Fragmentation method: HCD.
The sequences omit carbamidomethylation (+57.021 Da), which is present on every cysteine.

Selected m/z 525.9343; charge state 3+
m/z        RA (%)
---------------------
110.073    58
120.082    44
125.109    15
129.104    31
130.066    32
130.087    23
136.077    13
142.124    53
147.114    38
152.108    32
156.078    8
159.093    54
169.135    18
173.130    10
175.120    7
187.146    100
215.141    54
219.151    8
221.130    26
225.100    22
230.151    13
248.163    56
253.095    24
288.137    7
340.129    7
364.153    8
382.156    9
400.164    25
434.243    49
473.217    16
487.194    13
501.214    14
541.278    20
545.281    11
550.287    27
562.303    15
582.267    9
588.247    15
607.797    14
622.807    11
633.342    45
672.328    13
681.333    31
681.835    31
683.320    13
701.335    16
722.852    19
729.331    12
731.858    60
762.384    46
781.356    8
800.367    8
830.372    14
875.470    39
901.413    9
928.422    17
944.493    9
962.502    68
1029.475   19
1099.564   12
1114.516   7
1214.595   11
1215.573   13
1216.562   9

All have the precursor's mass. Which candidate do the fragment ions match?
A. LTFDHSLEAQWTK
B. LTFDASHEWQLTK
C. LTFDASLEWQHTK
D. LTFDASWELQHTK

The peptide is LTFDHSLEAQWTK (A). b and y ions with a match: 16 for A, 10 for B, 9 for C and 9 for D.

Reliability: confident
What each peak is: 187.146 a2, 962.502 y8, 731.858 y12^2, 110.073 imm(H), 248.163 y2, 215.141 b2, 159.093 imm(W), 434.243 y3, 762.384 y6, 633.342 y5, 120.082 imm(F), 875.470 y7, 147.114 y1, 681.835 y11^2 13C, 129.104 y1-18, 681.333 y11^2, 550.287 y9^2, 400.164 int. FDH, 253.095 int. DH, 130.087 y1-17, 225.100 int. HS, 541.278 y9-18^2, 722.852 y12-18^2, 701.335 b6, 562.303 y4, 501.214 int. TFDH, 607.797 y10^2, 230.151 y2-18, 683.320 b6-18, 672.328 y11-18^2, 1099.564 y9, 545.281 y4-17, 1214.595 y10, 944.493 y8-18, 364.153 int. TFD, 340.129 int. DHS, 288.137 int. WT